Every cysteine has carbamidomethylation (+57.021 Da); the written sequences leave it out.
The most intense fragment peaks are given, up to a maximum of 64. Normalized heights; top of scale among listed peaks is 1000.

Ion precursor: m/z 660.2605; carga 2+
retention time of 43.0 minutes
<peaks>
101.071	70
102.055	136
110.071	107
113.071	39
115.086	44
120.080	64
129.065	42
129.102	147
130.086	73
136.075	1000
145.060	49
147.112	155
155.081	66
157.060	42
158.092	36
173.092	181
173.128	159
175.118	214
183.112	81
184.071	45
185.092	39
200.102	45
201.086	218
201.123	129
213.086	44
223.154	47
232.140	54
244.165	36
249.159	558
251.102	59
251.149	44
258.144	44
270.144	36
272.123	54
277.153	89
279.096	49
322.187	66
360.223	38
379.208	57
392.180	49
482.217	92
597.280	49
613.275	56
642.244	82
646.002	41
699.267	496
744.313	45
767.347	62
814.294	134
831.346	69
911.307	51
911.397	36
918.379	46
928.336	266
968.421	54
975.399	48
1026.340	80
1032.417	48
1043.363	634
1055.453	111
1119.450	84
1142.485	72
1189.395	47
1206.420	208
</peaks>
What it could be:
1) IYDNDGCCFR 99%
PTMs: only the fixed ones; Molecular formula: C54H78N16O19S2; Calculated mass: 1318.5071 Da; Precursor mass error: -0.5 ppm; Intensity explained: 58%; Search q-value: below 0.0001
Annotation: 120.080: immonium F | 136.075: immonium Y | 158.092: y1-NH3 | 175.118: y1 | 249.159: a2 | 251.102: int(YD-CO) | 277.153: b2 | 279.096: int(YD) | 322.187: y2 | 392.180: b3 | 482.217: y3 | 642.244: y4 | 699.267: y5 | 814.294: y6 | 911.307: y7-NH3 | 928.336: y7 | 1026.340: y8-NH3 | 1043.363: y8 | 1189.395: y9-NH3 | 1206.420: y9
Apparently also in the isolation window: ISSGGSSMSM(ox)FGR (2+), giving 201.123: b2 | 232.140: y2 | 379.208: y3 | 613.275: y5 | 744.313: y6 | 831.346: y7 | 918.379: y8 | 975.399: y9 | 1032.417: y10 | 1119.450: y11

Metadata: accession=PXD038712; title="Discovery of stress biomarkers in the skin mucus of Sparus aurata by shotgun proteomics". The sample was sourced from Sparus aurata. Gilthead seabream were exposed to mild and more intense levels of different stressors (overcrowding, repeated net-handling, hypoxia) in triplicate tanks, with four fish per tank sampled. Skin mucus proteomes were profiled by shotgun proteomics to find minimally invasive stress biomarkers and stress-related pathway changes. The sample: material: skin mucus; treatment: hypoxia. Digestion was done with trypsin. Analysis was carried out on Q Exactive.